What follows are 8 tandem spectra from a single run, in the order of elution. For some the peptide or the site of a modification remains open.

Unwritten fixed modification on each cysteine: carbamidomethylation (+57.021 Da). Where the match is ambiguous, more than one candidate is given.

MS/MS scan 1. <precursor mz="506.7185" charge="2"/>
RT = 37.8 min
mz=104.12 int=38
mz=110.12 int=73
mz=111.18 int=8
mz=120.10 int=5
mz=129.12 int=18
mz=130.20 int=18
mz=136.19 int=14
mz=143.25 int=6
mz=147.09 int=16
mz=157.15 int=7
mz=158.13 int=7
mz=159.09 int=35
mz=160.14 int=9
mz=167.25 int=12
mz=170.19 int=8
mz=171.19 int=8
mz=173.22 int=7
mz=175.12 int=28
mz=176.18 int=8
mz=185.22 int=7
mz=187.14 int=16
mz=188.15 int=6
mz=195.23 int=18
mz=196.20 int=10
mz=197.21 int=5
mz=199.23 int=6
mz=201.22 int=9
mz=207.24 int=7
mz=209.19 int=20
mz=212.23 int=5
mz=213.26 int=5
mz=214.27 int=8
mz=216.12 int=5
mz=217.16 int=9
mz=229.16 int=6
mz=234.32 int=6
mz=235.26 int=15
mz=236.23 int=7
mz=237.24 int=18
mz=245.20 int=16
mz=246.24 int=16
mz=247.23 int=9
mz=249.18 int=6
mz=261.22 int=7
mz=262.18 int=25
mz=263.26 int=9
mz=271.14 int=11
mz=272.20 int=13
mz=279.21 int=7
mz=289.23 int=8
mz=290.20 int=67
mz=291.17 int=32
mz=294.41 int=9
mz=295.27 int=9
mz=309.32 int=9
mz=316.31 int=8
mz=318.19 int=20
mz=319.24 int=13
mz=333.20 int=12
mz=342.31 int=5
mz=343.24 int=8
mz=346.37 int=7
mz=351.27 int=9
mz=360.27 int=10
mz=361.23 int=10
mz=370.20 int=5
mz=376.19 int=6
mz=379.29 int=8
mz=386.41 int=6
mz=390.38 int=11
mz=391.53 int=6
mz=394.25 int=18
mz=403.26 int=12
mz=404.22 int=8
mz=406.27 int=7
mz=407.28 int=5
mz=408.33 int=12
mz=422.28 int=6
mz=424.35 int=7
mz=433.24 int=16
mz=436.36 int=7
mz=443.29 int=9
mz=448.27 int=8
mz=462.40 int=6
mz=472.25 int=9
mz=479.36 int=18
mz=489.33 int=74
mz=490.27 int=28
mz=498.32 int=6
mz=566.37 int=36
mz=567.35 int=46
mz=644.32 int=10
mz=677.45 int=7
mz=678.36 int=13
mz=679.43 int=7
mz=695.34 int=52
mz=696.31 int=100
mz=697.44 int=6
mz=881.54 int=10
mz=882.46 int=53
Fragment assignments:
| m/z | ion |
|---|---|
| 175.12 | y1 |
| 289.23 | y2 |
| 403.26 | y3 |
| 566.37 | y4 |
| 695.34 | y5 |
| 881.54 | y6 |
| 318.19 | b2 |
| 157.15 | y1-H2O |
| 271.14 | y2-H2O |
| 272.20 | y2-NH3 |
| 677.45 | y5-H2O |
| 678.36 | y5-NH3 |
| 290.20 | a2 |
| 136.19 | Imm-Y |
| 159.09 | Imm-W |
| 679.43 | y5-NH3 13C |
Leading candidate: MWEYNNR
Confidence: highly likely, 95%

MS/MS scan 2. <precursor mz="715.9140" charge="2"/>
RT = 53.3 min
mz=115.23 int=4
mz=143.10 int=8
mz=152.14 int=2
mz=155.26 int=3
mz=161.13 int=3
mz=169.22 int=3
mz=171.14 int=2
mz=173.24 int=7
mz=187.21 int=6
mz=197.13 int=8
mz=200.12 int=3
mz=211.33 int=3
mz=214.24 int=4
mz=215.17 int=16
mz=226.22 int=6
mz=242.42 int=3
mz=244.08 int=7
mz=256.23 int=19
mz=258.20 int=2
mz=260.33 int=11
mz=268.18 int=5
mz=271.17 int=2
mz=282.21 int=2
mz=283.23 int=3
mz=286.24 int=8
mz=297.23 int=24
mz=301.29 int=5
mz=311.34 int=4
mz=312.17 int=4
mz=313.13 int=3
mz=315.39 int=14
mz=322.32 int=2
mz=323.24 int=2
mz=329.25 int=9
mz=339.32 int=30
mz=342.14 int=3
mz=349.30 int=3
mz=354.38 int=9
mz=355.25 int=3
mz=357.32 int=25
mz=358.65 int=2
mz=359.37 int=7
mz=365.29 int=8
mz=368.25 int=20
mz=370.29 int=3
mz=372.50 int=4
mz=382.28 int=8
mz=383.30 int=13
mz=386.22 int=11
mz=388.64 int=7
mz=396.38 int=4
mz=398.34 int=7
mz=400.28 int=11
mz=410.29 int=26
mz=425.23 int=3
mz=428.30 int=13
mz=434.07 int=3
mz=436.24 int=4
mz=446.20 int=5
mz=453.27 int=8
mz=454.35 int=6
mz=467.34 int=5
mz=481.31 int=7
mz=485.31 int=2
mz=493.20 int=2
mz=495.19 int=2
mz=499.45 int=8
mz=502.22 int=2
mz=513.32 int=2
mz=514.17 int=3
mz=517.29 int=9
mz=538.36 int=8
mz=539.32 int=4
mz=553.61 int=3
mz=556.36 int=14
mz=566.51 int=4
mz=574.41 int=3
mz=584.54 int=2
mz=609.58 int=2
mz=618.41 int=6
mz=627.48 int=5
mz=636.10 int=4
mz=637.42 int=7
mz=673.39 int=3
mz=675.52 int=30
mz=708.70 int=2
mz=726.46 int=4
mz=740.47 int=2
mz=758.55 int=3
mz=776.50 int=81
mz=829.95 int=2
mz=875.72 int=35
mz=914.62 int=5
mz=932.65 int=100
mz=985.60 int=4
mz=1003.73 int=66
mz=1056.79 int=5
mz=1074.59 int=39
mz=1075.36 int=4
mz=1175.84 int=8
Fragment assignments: none made
Leading candidate: no peptide assigned

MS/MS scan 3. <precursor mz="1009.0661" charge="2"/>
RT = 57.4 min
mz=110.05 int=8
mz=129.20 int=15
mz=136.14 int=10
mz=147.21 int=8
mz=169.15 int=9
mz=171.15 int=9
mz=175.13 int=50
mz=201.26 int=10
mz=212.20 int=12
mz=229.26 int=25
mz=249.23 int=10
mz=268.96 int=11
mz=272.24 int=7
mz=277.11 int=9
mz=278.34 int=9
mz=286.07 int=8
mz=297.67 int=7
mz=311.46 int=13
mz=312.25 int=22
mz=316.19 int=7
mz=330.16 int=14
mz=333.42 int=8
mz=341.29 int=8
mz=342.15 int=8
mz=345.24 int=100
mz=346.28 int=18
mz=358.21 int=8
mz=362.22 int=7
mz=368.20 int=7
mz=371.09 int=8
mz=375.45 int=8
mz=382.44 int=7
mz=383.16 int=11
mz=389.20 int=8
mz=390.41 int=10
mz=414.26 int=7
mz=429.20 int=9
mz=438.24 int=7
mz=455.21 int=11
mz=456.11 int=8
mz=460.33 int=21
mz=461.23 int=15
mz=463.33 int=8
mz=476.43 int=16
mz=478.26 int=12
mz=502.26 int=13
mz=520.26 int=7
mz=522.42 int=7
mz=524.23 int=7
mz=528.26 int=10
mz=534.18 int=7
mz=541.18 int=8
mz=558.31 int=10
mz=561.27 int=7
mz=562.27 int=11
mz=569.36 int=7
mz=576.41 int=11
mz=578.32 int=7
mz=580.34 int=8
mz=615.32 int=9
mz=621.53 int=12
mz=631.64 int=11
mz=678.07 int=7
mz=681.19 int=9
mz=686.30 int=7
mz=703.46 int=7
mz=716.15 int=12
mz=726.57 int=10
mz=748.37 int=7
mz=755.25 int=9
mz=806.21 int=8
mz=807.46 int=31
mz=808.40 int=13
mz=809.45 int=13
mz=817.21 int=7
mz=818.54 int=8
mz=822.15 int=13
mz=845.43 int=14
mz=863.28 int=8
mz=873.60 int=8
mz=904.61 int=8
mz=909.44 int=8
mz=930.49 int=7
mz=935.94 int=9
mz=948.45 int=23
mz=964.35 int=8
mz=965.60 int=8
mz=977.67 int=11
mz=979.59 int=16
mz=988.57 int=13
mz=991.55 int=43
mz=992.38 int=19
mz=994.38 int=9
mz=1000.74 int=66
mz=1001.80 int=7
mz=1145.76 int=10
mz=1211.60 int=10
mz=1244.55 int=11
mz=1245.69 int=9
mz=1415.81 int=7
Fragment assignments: none made
Leading candidate: none found

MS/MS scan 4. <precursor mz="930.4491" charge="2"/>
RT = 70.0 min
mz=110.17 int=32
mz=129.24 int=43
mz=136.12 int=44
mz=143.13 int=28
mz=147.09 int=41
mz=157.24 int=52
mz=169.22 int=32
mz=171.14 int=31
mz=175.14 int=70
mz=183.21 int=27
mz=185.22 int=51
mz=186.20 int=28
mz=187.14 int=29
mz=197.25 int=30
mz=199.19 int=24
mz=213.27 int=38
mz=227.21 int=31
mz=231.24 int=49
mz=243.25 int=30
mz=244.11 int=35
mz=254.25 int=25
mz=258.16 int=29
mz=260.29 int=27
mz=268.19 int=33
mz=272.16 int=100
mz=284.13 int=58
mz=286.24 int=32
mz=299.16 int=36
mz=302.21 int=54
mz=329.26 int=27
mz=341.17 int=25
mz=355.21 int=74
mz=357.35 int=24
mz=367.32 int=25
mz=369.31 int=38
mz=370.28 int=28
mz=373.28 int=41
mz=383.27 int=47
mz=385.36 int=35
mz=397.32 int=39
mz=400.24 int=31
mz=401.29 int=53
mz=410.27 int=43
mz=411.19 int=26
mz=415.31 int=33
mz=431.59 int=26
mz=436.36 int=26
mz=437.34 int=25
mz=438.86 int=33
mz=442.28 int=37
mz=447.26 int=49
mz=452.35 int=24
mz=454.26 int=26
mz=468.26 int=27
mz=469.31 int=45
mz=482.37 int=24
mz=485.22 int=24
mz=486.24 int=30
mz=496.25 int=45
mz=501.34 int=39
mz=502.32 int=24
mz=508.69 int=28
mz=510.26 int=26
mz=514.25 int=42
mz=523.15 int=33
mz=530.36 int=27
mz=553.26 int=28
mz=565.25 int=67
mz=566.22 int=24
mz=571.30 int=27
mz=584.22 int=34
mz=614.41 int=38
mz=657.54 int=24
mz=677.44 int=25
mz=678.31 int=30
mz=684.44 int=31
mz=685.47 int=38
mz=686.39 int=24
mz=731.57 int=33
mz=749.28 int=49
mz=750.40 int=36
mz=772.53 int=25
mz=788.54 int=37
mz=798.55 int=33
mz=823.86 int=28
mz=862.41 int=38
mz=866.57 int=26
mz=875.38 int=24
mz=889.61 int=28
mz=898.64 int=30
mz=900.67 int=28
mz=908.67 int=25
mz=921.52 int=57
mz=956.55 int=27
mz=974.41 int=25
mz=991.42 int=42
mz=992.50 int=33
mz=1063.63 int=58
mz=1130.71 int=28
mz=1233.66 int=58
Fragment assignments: none made
Leading candidate: unidentified

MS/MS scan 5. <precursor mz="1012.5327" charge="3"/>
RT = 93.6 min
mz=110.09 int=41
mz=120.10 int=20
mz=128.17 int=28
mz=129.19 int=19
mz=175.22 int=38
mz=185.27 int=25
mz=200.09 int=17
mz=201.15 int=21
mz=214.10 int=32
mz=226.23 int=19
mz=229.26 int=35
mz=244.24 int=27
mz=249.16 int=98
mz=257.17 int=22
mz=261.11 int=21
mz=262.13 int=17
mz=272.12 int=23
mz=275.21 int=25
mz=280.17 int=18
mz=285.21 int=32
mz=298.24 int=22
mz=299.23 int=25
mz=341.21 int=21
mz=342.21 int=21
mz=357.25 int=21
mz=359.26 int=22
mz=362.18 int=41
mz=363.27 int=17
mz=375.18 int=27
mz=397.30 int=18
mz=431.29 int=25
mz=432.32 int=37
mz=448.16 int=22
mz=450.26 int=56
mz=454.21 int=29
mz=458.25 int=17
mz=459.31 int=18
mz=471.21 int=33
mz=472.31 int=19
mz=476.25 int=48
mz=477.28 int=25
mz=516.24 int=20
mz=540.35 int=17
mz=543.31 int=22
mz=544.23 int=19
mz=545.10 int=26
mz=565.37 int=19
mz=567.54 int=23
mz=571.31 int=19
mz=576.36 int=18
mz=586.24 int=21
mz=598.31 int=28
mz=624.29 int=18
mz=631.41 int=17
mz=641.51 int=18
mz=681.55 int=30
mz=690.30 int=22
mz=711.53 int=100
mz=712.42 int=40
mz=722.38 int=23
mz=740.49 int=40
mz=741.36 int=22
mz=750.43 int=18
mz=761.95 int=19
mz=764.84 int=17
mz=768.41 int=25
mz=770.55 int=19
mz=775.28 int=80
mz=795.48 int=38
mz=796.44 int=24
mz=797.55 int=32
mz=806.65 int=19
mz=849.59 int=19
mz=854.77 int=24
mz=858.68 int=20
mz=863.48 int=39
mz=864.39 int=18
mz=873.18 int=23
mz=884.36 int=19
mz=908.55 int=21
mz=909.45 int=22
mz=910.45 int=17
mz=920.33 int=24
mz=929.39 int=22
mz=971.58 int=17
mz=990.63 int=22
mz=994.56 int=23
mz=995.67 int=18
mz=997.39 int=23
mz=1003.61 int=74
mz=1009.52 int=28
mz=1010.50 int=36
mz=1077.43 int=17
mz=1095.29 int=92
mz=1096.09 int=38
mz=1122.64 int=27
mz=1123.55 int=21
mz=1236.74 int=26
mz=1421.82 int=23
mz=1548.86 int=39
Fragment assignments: none made
Leading candidate: unknown

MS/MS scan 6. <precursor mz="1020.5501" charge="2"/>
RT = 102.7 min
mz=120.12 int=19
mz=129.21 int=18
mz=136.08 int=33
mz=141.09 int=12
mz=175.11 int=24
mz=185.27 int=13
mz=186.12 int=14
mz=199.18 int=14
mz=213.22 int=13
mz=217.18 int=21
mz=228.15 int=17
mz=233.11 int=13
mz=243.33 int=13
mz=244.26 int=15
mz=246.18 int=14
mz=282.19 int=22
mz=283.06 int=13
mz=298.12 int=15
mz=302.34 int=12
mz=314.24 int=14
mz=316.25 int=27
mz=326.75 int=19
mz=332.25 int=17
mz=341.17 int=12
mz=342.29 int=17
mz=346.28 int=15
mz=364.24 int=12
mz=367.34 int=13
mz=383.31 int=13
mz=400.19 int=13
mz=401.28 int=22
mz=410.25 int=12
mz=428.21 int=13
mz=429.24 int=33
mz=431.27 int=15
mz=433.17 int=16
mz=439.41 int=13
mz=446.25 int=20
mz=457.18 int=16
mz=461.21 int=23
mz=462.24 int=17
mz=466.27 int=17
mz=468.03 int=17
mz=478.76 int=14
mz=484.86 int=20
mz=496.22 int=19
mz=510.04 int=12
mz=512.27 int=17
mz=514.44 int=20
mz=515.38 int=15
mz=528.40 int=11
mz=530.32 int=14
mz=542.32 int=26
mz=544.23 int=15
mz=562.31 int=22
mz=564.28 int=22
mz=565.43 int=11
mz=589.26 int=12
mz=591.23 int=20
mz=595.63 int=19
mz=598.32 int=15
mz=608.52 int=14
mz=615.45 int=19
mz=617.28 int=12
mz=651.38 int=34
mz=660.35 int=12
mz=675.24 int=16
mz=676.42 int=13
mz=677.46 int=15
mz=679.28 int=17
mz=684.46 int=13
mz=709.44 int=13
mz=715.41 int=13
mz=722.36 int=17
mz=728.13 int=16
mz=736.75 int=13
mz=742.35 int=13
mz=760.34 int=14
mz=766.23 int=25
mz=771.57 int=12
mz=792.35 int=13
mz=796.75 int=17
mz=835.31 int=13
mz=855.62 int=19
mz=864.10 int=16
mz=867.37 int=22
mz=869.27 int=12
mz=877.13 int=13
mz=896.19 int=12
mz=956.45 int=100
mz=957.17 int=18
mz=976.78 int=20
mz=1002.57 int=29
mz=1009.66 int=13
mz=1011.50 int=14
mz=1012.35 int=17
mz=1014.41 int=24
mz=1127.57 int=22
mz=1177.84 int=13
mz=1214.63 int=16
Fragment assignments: none made
Leading candidate: no confident match

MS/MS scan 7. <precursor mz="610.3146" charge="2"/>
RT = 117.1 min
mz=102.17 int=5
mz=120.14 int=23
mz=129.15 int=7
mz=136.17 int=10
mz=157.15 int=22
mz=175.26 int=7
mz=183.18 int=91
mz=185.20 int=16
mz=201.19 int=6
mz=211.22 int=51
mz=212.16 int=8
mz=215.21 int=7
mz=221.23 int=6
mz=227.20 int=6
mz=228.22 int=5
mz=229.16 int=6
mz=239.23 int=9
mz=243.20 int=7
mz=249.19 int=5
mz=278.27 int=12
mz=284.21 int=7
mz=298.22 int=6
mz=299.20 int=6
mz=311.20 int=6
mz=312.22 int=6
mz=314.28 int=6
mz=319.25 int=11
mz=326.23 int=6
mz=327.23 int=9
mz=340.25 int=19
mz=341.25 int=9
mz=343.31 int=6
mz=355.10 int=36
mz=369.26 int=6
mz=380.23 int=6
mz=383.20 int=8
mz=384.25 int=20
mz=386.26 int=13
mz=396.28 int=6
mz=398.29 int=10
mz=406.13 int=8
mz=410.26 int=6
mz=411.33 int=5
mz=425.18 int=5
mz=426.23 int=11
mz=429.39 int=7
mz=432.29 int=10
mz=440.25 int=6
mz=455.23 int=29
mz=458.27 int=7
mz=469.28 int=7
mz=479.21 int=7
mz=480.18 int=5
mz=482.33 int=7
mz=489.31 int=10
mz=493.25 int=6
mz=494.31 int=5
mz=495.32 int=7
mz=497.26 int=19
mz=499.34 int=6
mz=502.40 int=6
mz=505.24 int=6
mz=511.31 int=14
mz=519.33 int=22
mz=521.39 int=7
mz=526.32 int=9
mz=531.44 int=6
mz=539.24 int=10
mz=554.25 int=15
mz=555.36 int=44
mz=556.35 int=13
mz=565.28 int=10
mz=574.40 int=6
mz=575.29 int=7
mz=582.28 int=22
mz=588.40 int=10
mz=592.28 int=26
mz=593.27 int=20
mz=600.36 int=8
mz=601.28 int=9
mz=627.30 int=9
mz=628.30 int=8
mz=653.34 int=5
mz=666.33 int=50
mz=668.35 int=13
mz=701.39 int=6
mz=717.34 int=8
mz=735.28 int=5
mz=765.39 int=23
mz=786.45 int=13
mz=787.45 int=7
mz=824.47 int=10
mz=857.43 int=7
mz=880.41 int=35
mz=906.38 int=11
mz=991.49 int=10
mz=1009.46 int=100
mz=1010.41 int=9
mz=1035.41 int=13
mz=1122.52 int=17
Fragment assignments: none made
Leading candidate: unknown

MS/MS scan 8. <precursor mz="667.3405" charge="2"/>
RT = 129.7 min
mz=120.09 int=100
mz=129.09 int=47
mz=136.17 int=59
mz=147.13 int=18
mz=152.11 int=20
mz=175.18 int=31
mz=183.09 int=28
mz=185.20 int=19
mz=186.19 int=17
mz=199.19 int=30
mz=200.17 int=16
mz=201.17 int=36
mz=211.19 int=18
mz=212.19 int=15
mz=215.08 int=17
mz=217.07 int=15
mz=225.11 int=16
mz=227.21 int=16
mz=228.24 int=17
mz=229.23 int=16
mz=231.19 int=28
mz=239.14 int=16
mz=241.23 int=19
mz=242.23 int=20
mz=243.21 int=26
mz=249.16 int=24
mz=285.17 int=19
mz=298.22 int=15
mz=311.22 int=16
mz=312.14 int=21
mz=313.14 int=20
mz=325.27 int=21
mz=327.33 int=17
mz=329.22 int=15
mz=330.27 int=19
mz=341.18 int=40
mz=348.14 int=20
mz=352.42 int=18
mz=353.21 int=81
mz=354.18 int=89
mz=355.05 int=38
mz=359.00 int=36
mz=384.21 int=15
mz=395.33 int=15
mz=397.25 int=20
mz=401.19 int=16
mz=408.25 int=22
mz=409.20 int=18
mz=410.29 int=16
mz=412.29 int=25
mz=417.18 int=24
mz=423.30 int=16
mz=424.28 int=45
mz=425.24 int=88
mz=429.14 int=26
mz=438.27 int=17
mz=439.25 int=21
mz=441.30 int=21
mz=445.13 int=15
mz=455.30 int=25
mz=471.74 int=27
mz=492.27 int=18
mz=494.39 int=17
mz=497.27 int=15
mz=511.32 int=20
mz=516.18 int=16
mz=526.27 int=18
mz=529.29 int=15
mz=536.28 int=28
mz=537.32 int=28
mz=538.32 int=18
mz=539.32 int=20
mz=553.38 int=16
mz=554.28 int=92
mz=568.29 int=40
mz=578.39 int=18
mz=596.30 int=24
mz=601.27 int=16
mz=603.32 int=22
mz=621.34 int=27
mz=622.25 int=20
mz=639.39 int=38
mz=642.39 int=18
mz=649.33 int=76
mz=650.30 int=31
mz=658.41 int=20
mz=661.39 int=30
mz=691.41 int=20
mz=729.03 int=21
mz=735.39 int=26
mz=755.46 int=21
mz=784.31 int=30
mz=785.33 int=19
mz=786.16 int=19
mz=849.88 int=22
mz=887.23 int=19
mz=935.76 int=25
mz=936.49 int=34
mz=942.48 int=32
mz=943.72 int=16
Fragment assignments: none made
Leading candidate: no confident match

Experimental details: Sample: Salmonella phage SPN3US. The sample: material: cells; medium: M9CA medium with glucose. The enzyme used for digestion was trypsin. The mass spectrometer was Orbitrap Fusion Lumos. Expect fragment mass errors of up to 0.5 m/z.